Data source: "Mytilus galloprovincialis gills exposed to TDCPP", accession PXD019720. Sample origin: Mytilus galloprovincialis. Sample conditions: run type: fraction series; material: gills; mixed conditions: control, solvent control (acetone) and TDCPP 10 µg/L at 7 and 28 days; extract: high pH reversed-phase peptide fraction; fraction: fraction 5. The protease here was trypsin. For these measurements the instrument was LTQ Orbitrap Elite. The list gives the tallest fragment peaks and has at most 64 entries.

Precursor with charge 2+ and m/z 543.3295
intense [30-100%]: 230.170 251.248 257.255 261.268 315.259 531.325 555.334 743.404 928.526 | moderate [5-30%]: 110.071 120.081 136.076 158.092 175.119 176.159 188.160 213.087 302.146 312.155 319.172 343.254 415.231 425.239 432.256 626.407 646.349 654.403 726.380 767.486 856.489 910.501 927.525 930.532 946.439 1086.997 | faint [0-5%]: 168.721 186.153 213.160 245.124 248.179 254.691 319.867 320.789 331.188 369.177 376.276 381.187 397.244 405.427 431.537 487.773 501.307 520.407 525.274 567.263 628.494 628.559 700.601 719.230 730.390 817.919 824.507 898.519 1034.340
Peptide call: [TMT6plex]-LPDVIGSR
Reliability: 0.99
Matched intensity: 53%
Cleavages seen: 7 of 7
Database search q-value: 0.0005
From protein: NAD-dependent epimerase/dehydratase domain-containing protein (MGAL_10B057616, A0A8B6HBX5)
Taxon: Mytilus galloprovincialis
Order taken from the database: none
Peaks accounted for: 743.40 [y7], 230.17 [whole tag], 531.33 [y5], 555.33 [b3], 315.26 [a1], 312.16 [PDV internal], 343.25 [b1], 654.40 [b4], 175.12 [y1], 302.15 [y3-NH3], 646.35 [y6], 158.09 [y1-NH3], 767.49 [b5], 415.23 [y4-NH3], 726.38 [y7-NH3], 432.26 [y4], 425.24 [PDVI internal], 319.17 [y3], 626.41 [a4], 245.12 [y2-NH3], 824.51 [b6]